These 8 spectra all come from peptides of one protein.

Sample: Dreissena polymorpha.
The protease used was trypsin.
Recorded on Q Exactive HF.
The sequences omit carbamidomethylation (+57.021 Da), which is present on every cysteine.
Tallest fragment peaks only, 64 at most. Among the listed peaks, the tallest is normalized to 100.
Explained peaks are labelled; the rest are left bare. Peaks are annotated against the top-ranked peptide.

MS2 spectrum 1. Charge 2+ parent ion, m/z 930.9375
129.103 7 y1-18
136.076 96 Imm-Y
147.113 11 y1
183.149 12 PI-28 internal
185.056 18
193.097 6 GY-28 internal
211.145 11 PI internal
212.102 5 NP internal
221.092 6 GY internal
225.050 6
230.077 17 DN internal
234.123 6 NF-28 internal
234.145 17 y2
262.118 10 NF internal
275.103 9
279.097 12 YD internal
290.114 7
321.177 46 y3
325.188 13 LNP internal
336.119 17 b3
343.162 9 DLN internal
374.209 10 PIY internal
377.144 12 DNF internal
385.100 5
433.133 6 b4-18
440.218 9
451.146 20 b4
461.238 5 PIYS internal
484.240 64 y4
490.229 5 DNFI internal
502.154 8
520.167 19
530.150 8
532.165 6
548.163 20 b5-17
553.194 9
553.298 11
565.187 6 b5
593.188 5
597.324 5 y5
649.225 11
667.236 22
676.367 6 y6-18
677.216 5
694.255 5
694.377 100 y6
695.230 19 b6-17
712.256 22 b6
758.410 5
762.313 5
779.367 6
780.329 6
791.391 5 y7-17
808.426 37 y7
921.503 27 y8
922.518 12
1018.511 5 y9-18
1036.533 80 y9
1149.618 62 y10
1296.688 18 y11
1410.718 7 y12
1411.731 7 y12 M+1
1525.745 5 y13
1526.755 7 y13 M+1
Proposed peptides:
- DGYDNFIDLNPIYSSK (99%)

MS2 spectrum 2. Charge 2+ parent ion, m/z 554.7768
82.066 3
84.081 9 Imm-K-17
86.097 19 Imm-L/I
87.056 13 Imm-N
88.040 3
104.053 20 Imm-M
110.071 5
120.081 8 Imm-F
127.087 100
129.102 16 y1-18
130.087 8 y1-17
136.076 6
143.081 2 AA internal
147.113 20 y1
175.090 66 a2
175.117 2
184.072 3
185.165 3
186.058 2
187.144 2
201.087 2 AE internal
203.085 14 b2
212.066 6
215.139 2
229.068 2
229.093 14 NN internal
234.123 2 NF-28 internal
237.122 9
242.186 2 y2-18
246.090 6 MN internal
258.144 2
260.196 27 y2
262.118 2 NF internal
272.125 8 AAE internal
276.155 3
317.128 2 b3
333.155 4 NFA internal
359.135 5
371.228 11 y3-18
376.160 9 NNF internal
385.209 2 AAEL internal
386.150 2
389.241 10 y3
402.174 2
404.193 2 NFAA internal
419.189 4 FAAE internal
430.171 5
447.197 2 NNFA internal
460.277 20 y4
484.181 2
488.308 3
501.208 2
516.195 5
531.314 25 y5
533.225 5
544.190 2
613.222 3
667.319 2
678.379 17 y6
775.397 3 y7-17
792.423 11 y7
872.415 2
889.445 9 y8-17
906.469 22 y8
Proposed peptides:
- AMNNFAAELK (99%)

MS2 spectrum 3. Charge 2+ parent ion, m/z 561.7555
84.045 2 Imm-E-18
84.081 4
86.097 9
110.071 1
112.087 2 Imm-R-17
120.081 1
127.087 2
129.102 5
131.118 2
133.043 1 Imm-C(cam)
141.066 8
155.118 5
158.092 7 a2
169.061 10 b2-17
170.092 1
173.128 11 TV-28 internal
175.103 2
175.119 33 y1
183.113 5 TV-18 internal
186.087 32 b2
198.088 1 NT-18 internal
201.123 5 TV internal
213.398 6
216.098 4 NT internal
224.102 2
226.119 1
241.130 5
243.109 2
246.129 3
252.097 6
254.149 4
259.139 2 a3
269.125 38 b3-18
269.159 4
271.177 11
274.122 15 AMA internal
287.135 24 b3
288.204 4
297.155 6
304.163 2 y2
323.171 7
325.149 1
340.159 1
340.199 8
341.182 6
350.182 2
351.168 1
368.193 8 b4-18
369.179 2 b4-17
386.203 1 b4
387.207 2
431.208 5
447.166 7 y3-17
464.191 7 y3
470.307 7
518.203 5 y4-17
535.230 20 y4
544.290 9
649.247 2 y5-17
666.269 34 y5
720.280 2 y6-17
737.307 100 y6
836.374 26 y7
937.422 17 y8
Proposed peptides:
- ANTVAMACER (99%)

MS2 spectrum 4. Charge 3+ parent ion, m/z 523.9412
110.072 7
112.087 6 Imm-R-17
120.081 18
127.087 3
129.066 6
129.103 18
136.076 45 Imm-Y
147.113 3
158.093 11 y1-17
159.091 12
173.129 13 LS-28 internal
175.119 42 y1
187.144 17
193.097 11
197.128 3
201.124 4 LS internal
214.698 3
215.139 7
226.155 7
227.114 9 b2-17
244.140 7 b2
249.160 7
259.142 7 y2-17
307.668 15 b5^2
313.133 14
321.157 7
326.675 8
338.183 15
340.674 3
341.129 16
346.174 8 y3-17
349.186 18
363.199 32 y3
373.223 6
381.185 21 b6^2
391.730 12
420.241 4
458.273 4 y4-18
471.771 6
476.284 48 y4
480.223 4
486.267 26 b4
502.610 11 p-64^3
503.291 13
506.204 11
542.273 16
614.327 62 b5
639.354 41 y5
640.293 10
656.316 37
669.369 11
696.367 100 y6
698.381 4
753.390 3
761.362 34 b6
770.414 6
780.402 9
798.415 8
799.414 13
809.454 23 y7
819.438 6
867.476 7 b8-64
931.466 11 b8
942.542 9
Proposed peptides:
- SRIEQM[+15.9949]LGYLSTR (99%)
Probable second peptide in the scan: KPFPPGSSINGFYR/3 at m/z 522.94, with b2 226.155, y2 338.183, b3 373.223, y4 542.273, y5 656.316, b8 798.415

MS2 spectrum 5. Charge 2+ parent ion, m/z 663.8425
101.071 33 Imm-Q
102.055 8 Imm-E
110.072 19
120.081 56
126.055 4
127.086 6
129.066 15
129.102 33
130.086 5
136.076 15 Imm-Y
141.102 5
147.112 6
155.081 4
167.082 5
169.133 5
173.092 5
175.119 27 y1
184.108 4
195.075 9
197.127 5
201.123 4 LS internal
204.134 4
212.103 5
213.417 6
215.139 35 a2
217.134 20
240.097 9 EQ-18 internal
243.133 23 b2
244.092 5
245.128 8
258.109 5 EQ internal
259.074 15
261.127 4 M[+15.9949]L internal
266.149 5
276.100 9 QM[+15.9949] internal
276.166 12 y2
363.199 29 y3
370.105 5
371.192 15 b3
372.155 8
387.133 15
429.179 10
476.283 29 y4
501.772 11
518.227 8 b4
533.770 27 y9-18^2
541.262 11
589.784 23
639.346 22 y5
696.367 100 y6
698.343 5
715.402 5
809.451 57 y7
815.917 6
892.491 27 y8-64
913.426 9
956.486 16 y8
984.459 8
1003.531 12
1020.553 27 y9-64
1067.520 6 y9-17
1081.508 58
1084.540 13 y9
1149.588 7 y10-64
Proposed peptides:
- IEQM[+15.9949]LGYLSTR (99%)

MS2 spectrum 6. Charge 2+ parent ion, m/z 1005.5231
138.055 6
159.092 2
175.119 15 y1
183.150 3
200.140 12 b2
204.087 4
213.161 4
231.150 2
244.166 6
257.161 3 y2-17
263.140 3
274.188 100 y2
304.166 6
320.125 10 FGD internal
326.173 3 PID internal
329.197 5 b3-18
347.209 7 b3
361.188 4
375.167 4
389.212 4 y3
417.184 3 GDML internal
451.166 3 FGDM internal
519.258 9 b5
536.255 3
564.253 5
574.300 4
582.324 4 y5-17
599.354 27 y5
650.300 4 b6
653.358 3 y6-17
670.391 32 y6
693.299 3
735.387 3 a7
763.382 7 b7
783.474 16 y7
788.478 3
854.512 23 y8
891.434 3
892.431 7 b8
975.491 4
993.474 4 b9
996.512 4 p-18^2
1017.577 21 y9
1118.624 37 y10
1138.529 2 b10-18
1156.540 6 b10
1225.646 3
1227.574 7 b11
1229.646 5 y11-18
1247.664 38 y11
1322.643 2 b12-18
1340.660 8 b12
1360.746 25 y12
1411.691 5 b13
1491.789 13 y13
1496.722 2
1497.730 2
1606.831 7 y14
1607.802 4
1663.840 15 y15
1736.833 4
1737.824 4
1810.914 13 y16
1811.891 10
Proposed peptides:
- AKFGDMLETYAIAPIDVR (99%)

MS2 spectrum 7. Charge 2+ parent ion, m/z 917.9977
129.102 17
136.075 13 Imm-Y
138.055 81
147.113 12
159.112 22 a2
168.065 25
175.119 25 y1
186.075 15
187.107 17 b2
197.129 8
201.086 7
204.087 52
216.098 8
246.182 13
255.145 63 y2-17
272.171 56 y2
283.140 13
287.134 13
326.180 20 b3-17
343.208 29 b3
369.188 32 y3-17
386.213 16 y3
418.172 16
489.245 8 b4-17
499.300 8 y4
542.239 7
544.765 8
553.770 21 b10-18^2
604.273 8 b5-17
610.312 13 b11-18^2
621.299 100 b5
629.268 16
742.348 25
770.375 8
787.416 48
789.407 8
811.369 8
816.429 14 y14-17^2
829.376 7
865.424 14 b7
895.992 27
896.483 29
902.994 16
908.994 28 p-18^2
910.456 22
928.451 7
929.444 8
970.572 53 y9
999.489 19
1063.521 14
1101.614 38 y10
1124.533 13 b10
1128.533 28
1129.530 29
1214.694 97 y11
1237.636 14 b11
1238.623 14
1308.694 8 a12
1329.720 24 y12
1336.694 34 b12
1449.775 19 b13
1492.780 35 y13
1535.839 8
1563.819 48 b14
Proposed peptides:
- SVRYDLMGTTLVINPR (99%)
Probable second peptide in the scan: AYHEQLSVAEITNACFEPANQMVK/3 at m/z 917.44, with y1 147.113, y2 246.182, b5 629.268, b6 742.348, y7 787.416, b8 928.451, b9 999.489, y9 1063.521, b10 1128.533

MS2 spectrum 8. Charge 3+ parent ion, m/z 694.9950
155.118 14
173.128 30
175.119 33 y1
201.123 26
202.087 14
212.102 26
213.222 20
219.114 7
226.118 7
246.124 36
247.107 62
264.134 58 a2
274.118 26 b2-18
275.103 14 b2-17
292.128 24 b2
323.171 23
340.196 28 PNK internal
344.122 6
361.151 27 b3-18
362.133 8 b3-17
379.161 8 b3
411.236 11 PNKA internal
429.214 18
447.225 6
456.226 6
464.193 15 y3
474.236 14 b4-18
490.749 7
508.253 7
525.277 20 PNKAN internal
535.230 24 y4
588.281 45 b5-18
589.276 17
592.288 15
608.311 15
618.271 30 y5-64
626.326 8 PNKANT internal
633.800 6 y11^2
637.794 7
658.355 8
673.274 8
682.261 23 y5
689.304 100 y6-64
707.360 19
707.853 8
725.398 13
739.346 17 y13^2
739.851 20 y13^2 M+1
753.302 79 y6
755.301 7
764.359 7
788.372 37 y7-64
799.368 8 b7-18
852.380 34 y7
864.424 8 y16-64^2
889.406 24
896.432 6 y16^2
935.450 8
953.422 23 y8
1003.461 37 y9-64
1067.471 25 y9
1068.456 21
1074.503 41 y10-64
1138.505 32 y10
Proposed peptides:
- QYSINPNKANTVAM[+15.9949]ACER (99%)

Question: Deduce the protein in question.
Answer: NTR domain-containing protein (DPMN_172131, A0A9D4E2J1).